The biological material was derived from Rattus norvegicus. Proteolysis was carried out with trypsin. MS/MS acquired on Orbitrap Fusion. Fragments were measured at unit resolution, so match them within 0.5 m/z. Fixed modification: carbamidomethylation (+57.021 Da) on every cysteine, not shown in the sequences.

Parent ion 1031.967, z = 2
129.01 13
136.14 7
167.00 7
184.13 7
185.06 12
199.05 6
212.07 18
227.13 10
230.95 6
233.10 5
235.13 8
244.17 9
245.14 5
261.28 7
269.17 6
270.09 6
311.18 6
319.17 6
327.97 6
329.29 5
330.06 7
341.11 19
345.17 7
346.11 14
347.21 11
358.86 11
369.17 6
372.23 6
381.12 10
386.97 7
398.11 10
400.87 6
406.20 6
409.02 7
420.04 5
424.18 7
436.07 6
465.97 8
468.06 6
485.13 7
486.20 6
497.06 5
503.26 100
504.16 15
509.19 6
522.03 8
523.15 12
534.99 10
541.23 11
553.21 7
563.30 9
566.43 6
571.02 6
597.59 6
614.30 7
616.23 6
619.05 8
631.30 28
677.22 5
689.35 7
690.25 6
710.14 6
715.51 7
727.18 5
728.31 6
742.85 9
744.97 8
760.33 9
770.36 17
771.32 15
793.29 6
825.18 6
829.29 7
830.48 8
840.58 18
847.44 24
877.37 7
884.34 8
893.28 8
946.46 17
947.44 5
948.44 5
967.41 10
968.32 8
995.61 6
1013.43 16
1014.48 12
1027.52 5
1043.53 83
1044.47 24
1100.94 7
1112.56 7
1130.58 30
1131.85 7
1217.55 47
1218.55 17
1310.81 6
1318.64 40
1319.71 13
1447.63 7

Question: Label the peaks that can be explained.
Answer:
mz,ion
319.17,y3 +GSR
406.20,y4 +S
503.26,y5 +P
631.30,y6 +K
760.33,y7 +E
847.44,y8 +S
946.46,y9 +V
1043.53,y10 +P
1130.58,y11 +S
1217.55,y12 +S
1318.64,y13 +T
1447.63,y14 +E
967.41,y19 2+
616.23,b6
244.17,y2-H2O
614.30,y6-NH3
1112.56,y11-H2O
330.06,b3-H2O
727.18,b7-H2O
728.31,b7-NH3
829.29,b8-NH3
233.10,a2
504.16,y5 isotope
947.44,y9 isotope
1044.47,y10 isotope
1218.55,y12 isotope
1319.71,y13 isotope

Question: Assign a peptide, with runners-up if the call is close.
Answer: EMSGPNETSSPVSEKPSGSR
Probability: 0.99

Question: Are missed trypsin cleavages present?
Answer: It has none.

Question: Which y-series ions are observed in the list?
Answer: y3, y4, y5, y6, y7, y8, y9, y10, y11, y12, y13, y14 and y19.

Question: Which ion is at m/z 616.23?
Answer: Peak m/z 616.23 -> b6: the first 6 residues (EMSGPN), charge 1+.

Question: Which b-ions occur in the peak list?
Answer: b6.